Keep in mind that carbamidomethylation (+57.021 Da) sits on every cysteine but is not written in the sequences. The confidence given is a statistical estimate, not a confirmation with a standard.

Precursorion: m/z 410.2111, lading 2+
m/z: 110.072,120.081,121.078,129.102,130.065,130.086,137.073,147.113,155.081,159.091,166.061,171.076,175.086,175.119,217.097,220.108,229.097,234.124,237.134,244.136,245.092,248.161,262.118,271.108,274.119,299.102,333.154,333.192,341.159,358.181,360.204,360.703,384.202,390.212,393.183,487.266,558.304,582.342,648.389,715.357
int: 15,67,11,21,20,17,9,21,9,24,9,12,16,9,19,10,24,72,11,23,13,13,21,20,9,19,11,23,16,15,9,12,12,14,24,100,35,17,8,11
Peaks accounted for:
147.113	y1 +K
333.192	y2 +W
390.212	y3 +G
487.266	y4 +P
244.136	y4++
558.304	y5 +A
262.118	b2 +NF
333.154	b3 +A
129.102	y1-H2O
130.086	y1-NH3
245.092	b2-NH3
234.124	a2
155.081	internal PG
341.159	internal PGW
120.081	immonium F
159.091	immonium W
Peptide: NFAPGWK
Estimated probability: 99%
Mods: none | Precursor mass error: +0.2 ppm | Bond coverage: 5 of 6 | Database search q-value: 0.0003 | Precursor neutral mass: 818.408 Da | Residues whose order the peaks leave open: N1-F2

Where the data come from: Sample source (organism): Physcomitrium patens. Sample conditions: material: protonema; treatment: high light; time: 1 h; mixed genotypes: wild type background (plastid roGFP2 sensor line) and gr1 knockout. The proteins were cleaved with trypsin. Fragmentation: HCD; instrument: Q Exactive.